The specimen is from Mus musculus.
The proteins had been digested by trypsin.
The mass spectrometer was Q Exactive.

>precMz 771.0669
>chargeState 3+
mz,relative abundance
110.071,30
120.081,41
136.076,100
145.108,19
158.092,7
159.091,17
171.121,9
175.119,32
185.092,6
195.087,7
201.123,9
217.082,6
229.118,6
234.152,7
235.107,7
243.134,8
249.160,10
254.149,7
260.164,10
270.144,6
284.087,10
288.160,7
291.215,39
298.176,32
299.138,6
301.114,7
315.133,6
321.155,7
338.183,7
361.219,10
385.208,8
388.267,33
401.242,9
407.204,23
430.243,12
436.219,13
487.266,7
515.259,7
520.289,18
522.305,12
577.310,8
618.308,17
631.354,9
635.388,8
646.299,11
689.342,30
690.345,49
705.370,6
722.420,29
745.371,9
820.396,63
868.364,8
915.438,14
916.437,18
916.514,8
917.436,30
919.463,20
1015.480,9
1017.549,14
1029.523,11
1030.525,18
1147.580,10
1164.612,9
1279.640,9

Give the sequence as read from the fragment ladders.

Precursor m/z 771.0669 at 3+ works out to 2310.179 Da neutral mass.

Stepping through the y ions from the C-terminus, beginning from water plus a proton (19.018):
y1 175.119: +156.101 = R
y2 338.183: +163.064 = Y
y4 522.305: +184.122 = a gap (could be A + L/I, in either order)
y5 635.388: +113.083 = L/I
y6 722.420: +87.032 = S
y? 1017.549: +295.129 = an unread stretch
y? 1164.612: +147.063 = F
y? 1279.640: +115.028 = D
Step from the final y ion to the whole peptide (MH+): 1031.55 = an unread stretch

b ladder, read from the N-terminal end, beginning with a proton (1.007):
b2 407.204: +406.197 = a gap (could be D + F, or M + M, after taking off the terminal +144.10, in either order)
b3 520.289: +113.085 = L/I
b4 577.310: +57.021 = G
b5 705.370: +128.060 = Q
b6 820.396: +115.026 = D
b7 919.463: +99.067 = V
b9 1147.580: +228.117 = a gap (could be D + L/I, or E + V, in either order)

Joining the ladders at b 919.463 and y 1279.640: 113.09 = L/I

Partial sequence: [406.197 Da]LGQDVLDF[295.129 Da]SL[184.122 Da]YR. L is written for L/I.

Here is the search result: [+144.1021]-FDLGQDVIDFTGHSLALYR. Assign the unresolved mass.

- [+144.1021]-FD: calculated 406.197, observed 406.197
- TGH: calculated 295.128, observed 295.129
- AL: calculated 184.121, observed 184.122
The whole peptide comes to 2310.177 Da, against 2310.179 measured.

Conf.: 99%
Labelled peaks:
136.08: immonium Y
820.40: b6
120.08: immonium F
175.12: y1
110.07: immonium H
722.42: y6
407.20: b2
919.46: b7
145.11: intact tag
520.29: b3
1017.55: y9
430.24: y7²⁺
522.31: y4
1147.58: b9
1279.64: y11
1164.61: y10
201.12: int. SL
635.39: y5
577.31: b4
158.09: y1-NH3
195.09: int. GH
301.11: int. GQD
321.16: y2-NH3
338.18: y2
705.37: b5
229.12: int. DL